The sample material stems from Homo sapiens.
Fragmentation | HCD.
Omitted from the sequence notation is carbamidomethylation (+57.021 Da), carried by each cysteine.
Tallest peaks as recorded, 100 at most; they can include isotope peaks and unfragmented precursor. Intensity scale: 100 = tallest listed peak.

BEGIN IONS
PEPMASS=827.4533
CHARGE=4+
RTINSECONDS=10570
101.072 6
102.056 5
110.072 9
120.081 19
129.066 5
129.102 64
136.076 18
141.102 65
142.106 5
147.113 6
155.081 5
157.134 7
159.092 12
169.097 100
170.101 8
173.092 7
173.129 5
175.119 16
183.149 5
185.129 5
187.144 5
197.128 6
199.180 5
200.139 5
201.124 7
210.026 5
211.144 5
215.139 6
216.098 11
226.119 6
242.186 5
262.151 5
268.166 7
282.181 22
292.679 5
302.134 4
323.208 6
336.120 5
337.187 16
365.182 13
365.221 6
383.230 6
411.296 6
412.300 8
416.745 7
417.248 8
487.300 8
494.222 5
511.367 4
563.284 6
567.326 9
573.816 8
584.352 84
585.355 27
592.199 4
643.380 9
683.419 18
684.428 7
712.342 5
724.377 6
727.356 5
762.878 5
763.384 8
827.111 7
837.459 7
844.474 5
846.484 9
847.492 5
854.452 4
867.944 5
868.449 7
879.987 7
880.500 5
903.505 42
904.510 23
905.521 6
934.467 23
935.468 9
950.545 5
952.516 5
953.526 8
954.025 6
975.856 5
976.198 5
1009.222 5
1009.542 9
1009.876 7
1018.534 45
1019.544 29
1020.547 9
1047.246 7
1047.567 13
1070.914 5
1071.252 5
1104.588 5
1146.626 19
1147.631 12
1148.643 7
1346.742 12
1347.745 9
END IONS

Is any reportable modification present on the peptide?
No modification to report.

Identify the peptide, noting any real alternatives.
PALTAEEWLGGRDAGPLLISLKDGYVPPKSR [99%]

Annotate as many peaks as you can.
169.097 (b2); 584.352 (y5); 141.102 (a2); 1018.534 (y9); 903.505 (y8); 1019.544 (y9 13C); 585.355 (y5 13C); 904.510 (y8 13C); 282.181 (b3); 1146.626 (y10); 683.419 (y6); 136.076 (immonium Y); 175.119 (y1); 1147.631 (y10 13C); 1346.742 (y12); 159.092 (immonium W); 1020.547 (y9 13C2); 1347.745 (y12 13C); 846.484 (y7); 567.326 (y5-NH3); 573.816 (y10 2+); 170.101 (b2 13C); 487.300 (y4); 763.384 (b15 2+ 13C); 268.166 (int(GPL)); 1148.643 (y10 13C2); 201.124 (int(IS)); 684.428 (y6 13C); 173.092 (int(TA)); 157.134 (int(AL-CO)); 868.449 (b17 2+ 13C); 215.139 (int(LT)); 365.221 (b4-H2O); 101.072 (int(AG-CO)); 383.230 (b4); 323.208 (int(PPK)); 905.521 (y8 13C2); 197.128 (int(VP)); 226.119 (int(AGP)); 155.081 (int(GP)); 185.129 (int(AL)); 129.066 (int(AG)); 211.144 (int(PL)); 173.129 (int(IS-CO)); 102.056 (immonium E); 142.106 (a2 13C); 292.679 (y5 2+); 867.944 (b17 2+); 762.878 (b15 2+); 262.151 (y2); 242.186 (int(LK)); 183.149 (int(PL-CO)); 847.492 (y7 13C); 336.120 (int(DGY)); 187.144 (int(LT-CO)); 302.134 (int(TAE))

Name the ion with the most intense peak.
The ion at m/z 169.097 is b2, corresponding to the first 2 residues (PA), charge 1+.

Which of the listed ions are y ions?
y1, y2, y4, y5, y6, y7, y8, y9, y10 and y12.

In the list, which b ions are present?
b2, b3, b4, b15 and b17.